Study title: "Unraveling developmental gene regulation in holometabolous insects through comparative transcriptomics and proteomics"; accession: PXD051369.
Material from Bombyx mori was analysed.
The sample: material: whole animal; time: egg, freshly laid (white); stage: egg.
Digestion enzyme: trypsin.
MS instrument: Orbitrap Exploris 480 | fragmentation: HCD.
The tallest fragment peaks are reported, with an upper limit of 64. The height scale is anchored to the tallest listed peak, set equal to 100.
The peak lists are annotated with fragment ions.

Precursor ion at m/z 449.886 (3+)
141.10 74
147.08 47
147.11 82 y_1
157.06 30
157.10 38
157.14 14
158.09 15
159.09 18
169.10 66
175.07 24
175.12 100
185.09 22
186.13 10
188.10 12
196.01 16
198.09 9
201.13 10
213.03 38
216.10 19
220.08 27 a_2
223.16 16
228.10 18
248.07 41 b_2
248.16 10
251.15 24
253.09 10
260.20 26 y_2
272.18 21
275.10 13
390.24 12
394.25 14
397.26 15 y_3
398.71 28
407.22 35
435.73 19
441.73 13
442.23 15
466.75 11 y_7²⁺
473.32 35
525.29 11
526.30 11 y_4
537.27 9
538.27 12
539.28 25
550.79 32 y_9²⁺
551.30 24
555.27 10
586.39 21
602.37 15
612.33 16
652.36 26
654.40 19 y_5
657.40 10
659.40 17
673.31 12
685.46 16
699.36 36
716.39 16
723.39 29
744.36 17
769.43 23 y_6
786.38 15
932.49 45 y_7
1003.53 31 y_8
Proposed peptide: SC[Carbamidomethyl]PAYDKEHLK, probability 99%
Mods: carbamidomethylation on C2
Elemental formula: C58H90N16O19S
Calculated monoisotopic mass: 1346.6289 Da
Matched intensity: 24%
Measured neutral mass: 1346.636 Da
Order not shown by the fragments: S1-C2